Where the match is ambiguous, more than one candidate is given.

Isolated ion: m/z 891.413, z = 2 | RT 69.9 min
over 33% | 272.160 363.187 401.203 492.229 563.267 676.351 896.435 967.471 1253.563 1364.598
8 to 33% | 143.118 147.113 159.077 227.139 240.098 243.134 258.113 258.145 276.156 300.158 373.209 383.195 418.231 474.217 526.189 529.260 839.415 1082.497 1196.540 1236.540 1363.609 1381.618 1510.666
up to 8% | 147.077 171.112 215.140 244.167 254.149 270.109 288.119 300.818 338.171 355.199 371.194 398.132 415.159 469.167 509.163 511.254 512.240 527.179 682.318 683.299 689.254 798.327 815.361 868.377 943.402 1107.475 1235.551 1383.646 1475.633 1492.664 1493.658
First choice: TGLEQGNDAGYLAESEK
ID confidence: confident, 99%
Elemental formula: C74H116N20O31; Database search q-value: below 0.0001; Protein match: Trifunctional enzyme subunit alpha, mitochondrial (Hadha, Q64428); Measured neutral mass: 1780.811 Da; Order not fixed by the main ion series: T1-G2
Peak labels: y12 1253.56; b3 272.16; y8 896.44; y5 563.27; y3 363.19; y9 967.47; y6 676.35; y13-NH3 1364.60; b4 401.20; y4 492.23; y10 1082.50; y13 1381.62; b2 159.08; y11 1196.54; internal LE 243.13; y7 839.42; y14 1510.67; y1 147.11; b4-H2O 383.20; a4 373.21; b5 529.26; y2 276.16; y13-H2O 1363.61; y4-H2O 474.22; y2-H2O 258.15; y12-NH3 1236.54; internal GL-CO 143.12; b3-H2O 254.15; internal GL 171.11; y14-H2O 13C 1493.66; internal LE-CO 215.14; y12-H2O 1235.55; internal QGND 415.16; b5-H2O 511.25; y14-H2O 1492.66; internal LEQ 371.19; b5-NH3 512.24; b7-NH3 683.30; b7-H2O 682.32; a3 244.17; b8-NH3 798.33; internal AES-H2O 270.11; b9-H2O 868.38; internal AES 288.12; b10 943.40

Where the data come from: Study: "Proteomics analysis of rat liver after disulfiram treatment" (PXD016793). Source organism: Rattus norvegicus. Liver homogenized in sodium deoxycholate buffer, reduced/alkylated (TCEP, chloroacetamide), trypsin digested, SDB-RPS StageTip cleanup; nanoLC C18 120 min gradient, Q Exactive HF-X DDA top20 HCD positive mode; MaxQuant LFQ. Recorded for this sample: strain: Sprague-Dawley; material: liver; treatment: none (standard diet alone); dose: 0 mg/kg body weight; medium: standard diet; time: 12 weeks. The proteins underwent trypsin digestion. Fragmentation | HCD.